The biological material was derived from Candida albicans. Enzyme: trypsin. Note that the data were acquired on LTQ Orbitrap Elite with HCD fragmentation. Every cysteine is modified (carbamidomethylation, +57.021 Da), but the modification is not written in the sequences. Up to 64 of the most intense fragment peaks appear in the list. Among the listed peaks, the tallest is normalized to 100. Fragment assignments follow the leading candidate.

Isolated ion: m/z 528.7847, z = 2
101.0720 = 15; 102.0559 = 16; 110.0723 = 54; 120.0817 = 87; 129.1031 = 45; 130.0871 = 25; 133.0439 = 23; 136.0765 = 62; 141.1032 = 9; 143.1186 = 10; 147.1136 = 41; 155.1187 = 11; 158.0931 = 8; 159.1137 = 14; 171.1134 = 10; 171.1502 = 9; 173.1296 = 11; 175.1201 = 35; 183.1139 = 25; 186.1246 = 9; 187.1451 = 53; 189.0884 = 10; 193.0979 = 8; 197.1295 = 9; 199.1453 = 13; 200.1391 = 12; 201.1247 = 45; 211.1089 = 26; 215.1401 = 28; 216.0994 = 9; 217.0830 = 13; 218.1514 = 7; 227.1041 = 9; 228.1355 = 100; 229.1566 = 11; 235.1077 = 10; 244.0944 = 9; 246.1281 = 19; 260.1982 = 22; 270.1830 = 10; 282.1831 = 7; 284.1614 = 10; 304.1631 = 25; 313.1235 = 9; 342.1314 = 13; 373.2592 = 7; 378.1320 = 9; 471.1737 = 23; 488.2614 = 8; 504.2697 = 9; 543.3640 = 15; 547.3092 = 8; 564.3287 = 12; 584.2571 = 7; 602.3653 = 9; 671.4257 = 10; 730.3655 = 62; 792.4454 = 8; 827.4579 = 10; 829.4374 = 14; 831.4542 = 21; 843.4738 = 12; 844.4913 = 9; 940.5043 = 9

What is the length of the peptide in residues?
A total of 9 residues.

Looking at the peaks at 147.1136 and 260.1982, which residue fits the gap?
A difference of 113.0846 is observed; it matches leucine or isoleucine (L/I), residue mass 113.0841.

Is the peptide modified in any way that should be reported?
No, nothing to report.

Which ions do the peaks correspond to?
m/z 228.1355: b2
m/z 730.3655: y6
m/z 129.1031: y1-18
m/z 147.1136: y1
m/z 211.1089: b2-17
m/z 130.0871: y1-17
m/z 471.1737: int. PEDE
m/z 260.1982: y2
m/z 102.0559: imm(E)
m/z 829.4374: y7
m/z 342.1314: int. PED
m/z 200.1391: a2
m/z 504.2697: y4
m/z 584.2571: int. PEDEL

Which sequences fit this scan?
  INVPEDELK (prob. 0.99)

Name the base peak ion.
m/z 228.1355 is labelled b2, which refers to the first 2 residues (IN), charge 1+.

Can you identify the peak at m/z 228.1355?
The annotation at m/z 228.1355 is b2, which stands for the first 2 residues (IN), charge 1+.